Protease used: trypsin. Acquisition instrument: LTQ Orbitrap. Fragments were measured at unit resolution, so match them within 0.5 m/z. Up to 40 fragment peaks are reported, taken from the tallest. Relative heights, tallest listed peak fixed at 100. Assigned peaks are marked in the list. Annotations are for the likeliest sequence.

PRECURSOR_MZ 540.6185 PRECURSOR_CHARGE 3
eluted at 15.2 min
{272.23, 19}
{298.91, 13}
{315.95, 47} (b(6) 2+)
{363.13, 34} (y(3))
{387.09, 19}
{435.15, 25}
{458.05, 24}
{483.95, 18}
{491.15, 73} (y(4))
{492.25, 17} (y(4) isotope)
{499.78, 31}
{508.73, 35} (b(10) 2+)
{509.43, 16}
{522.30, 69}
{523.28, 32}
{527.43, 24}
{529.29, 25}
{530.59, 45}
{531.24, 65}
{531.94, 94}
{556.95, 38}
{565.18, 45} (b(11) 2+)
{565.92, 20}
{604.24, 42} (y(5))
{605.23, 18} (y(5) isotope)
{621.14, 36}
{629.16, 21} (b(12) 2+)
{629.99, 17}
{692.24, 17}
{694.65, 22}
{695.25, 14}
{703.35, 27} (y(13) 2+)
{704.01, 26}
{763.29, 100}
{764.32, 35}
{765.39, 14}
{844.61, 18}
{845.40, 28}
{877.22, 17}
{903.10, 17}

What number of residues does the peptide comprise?
15 amino acid residues.

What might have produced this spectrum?
TLSKAEGDTLLQMGR, almost certain

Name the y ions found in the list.
y3, y4, y5 and y13.